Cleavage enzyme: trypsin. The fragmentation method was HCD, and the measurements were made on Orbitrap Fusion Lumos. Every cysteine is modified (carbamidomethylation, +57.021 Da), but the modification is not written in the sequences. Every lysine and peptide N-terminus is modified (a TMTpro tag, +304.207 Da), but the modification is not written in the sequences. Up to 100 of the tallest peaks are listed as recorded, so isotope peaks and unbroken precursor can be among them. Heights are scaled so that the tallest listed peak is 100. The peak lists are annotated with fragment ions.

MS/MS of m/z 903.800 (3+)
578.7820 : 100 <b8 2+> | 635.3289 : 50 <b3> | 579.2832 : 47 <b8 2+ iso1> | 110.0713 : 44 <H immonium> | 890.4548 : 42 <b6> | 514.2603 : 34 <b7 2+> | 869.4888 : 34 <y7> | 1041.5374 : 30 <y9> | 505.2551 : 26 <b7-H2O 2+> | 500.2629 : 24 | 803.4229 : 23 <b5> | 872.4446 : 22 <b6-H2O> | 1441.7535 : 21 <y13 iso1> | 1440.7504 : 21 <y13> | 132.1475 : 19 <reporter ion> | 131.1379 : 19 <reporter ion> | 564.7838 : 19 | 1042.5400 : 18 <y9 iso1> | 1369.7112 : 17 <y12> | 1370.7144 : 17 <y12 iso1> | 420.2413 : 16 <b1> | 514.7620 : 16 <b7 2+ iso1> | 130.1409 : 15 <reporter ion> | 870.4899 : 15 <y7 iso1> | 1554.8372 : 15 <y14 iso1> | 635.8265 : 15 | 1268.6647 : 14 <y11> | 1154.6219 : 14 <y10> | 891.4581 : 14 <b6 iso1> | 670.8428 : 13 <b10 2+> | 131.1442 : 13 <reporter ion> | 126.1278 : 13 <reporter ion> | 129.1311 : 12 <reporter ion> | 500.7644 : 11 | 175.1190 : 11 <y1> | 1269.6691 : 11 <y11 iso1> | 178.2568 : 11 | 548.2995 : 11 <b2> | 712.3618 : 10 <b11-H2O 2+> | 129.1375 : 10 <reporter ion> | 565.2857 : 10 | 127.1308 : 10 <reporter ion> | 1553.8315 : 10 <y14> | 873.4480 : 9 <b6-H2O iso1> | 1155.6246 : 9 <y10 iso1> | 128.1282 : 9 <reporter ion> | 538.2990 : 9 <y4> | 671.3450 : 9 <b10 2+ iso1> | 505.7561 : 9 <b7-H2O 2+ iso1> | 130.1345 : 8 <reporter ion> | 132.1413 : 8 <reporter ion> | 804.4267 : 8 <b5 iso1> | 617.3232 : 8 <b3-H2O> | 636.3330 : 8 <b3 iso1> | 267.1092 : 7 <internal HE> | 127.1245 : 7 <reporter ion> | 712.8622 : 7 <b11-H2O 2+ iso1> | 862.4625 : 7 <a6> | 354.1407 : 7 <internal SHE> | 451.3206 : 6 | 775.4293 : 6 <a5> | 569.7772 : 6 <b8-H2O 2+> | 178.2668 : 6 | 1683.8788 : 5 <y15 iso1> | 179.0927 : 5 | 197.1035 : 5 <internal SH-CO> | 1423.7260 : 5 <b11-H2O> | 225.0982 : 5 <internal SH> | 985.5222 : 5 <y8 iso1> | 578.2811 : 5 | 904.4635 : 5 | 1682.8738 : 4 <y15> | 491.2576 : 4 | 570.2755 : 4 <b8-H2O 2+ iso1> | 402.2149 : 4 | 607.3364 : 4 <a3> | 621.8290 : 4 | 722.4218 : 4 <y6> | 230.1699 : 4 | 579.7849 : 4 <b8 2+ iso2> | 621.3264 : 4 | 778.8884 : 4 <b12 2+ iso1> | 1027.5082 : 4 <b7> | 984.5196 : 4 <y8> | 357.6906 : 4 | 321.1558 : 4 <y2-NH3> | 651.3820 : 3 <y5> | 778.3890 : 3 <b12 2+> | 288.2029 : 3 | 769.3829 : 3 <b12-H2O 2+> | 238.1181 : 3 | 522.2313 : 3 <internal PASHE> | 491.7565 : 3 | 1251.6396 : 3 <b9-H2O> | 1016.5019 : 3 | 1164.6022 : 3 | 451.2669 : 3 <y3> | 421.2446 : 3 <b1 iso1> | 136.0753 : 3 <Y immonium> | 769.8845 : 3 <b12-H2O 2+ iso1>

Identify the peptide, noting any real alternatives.
DQSPASHEIATNLGDFAISLYR
ID confidence: almost certain

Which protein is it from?
Alpha-1-antitrypsin 1-1 (Serpina1a, P07758), residues 36 to 57; it is shared, with other genes numbering 3.

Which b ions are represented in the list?
b1, b2, b3, b5, b6, b7, b8, b10 and b12.

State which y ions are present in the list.
y1, y3, y4, y5, y6, y7, y8, y9, y10, y11, y12, y13, y14 and y15.

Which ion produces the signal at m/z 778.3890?
At m/z 778.3890: b12 2+, corresponding to the first 12 residues (DQSPASHEIATN), charge 2+.